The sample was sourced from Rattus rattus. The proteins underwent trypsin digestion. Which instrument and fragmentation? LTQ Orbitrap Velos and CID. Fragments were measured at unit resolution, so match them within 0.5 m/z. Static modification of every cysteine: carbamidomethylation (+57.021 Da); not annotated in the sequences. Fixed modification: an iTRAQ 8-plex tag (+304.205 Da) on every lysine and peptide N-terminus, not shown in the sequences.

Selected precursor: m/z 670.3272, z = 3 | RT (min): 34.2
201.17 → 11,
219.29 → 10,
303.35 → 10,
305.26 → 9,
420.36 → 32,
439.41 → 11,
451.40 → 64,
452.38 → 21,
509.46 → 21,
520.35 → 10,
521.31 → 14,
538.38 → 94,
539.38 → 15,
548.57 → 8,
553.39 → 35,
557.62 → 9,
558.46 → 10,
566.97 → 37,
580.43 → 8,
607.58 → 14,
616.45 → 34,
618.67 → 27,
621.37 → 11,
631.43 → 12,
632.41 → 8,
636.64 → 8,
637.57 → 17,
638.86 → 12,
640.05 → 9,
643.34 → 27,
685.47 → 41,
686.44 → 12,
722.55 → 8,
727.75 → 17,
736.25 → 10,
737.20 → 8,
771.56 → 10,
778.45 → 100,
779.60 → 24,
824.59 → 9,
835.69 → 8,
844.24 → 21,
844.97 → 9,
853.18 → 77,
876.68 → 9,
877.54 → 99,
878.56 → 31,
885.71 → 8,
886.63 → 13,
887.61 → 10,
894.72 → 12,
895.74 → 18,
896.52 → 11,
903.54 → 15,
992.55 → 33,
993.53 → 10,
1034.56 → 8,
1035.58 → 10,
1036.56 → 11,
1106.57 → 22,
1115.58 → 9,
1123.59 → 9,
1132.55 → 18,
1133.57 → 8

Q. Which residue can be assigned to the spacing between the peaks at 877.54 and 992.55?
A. The two peaks differ by 115.01; this matches aspartate (D), residue mass 115.03.

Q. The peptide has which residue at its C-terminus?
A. Lysine, i.e. K.

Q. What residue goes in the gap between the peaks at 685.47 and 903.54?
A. The observed gap, 218.07, agrees with the residue mass of tryptophan (W) with dioxidation, 218.07.

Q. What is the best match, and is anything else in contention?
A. DTEQVDNW(+31.99)M(+15.99)SK
Probability: 90%

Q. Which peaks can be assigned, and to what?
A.
| m/z | ion |
|---|---|
| 451.40 | y1 |
| 538.38 | y2 |
| 685.47 | y3 |
| 903.54 | y4 |
| 509.46 | y5^2 |
| 1132.55 | y6 |
| 566.97 | y6^2 |
| 616.45 | y7^2 |
| 420.36 | b1 |
| 521.31 | b2 |
| 778.45 | b4 |
| 877.54 | b5 |
| 439.41 | b5^2 |
| 992.55 | b6 |
| 1106.57 | b7 |
| 885.71 | y4-H2O |
| 1115.58 | y6-NH3 |
| 452.38 | y1 isotope |
| 539.38 | y2 isotope |
| 686.44 | y3 isotope |
| 779.60 | b4 isotope |
| 878.56 | b5 isotope |
| 993.53 | b6 isotope |
| 1133.57 | y6 isotope |

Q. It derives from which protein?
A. Spectrin alpha chain, non-erythrocytic 1 (Sptan1, P16086, Rattus norvegicus), residues 475 to 485 (shared; other genes: 2).

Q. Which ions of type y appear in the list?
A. y1, y2, y3, y4, y5, y6 and y7.

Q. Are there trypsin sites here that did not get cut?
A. Count: 0.

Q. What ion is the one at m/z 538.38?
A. You are looking at y2 at m/z 538.38, which corresponds to the last 2 residues (SK), charge 1+.